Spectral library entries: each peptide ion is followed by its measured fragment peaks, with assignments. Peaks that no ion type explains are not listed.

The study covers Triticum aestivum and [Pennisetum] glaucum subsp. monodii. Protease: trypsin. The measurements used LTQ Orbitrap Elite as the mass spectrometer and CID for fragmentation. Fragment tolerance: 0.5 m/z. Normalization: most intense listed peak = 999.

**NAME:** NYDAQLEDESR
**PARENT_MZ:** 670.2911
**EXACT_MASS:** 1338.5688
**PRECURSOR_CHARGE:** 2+
Ion m/z, Rel. Int., Ion
250.07, 310, a2
278.13, 236, b2
375.23, 135, b3-H2O
376.22, 151, b3-NH3
393.23, 215, b3
464.08, 253, b4
506.25, 667, y4
507.45, 177, y4 M+1
618.27, 362, y5-NH3
635.32, 815, y5
688.43, 222, b6-NH3
748.36, 999, y6
749.47, 349, y6 M+1
834.47, 123, b7
876.50, 487, y7
877.67, 145, y7 M+1
947.50, 520, y8
948.64, 154, y8 M+1
1062.60, 904, y9
1063.70, 313, y9 M+1
Estimated confidence: high

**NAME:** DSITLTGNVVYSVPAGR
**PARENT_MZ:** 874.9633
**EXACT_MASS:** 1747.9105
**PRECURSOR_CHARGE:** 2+
Ion m/z, Rel. Int., Ion
400.19, 999, y4
417.30, 108, b4
499.28, 158, y5
530.41, 93, b5
586.35, 274, y6
717.44, 93, y14^2+
749.41, 609, y7
750.33, 102, y7 M+1
802.38, 91, b8
848.46, 467, y8
849.54, 232, y8 M+1
883.51, 186, b9-H2O
901.44, 170, b9
982.59, 100, b10-H2O
1000.48, 161, b10
1061.56, 134, y10
1118.68, 345, y11
1119.82, 92, y11 M+1
1163.60, 168, b11
1219.67, 290, y12
1220.76, 95, y12 M+1
1331.69, 644, b13-H2O
1349.84, 167, b13
Estimated confidence: high

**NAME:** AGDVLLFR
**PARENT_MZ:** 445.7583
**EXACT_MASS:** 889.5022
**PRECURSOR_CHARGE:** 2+
Ion m/z, Rel. Int., Ion
175.03, 121, y1
244.06, 279, b3
305.14, 36, y2-NH3
322.19, 334, y2
343.14, 335, b4
410.23, 80, y7^2+
418.24, 34, y3-NH3
419.37, 13, y3-NH3 M+1
456.25, 213, b5
457.41, 55, b5 M+1
548.41, 999, y4
549.38, 215, y4 M+1
569.37, 206, b6
647.48, 168, y5
648.40, 31, y5 M+1
716.46, 38, b7
762.49, 94, y6
763.66, 18, y6 M+1
Estimated confidence: high

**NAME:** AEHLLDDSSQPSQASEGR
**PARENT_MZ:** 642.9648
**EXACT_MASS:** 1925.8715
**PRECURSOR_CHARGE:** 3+
Ion m/z, Rel. Int., Ion
416.27, 559, y8^2+
448.31, 179, y4
471.42, 127, y9-H2O^2+
484.81, 207, b9^2+
519.27, 222, y5
548.82, 253, b10^2+
679.42, 74, b6
705.16, 85, b13^2+
734.53, 137, y7
794.45, 76, b7
813.51, 107, y8-H2O
831.50, 999, y8
832.48, 279, y8 M+1
881.53, 64, b8
1078.58, 109, b10-H2O
1096.55, 178, b10
1097.58, 148, b10 M+1
Estimated confidence: high

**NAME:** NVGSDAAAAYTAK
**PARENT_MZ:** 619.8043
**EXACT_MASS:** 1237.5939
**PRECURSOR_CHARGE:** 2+
Ion m/z, Rel. Int., Ion
186.19, 80, a2
214.13, 87, b2
456.22, 115, b5-NH3
473.21, 65, b5
482.33, 128, y4
553.30, 89, y5
562.73, 150, y12^2+
624.41, 42, y6
695.43, 105, y7
696.43, 48, y7 M+1
740.35, 42, b9-NH3
766.47, 999, y8
767.49, 290, y8 M+1
881.53, 67, y9
968.49, 64, y10
1007.55, 68, y11-H2O
1025.53, 541, y11
1026.56, 354, y11 M+1
Estimated confidence: high

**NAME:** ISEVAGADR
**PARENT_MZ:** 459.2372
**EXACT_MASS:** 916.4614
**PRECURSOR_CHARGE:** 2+
Ion m/z, Rel. Int., Ion
245.03, 336, y5^2+
312.08, 260, b3-H2O
330.13, 129, b3
344.17, 102, y3-NH3
361.19, 113, y3
418.19, 887, y4
419.17, 282, y4 M+1
429.19, 427, b4
430.19, 90, b4 M+1
482.28, 151, b5-H2O
489.24, 999, y5
490.32, 221, y5 M+1
500.30, 245, b5
588.37, 418, y6
589.42, 89, y6 M+1
717.44, 530, y7
718.50, 166, y7 M+1
804.33, 234, y8
Estimated confidence: high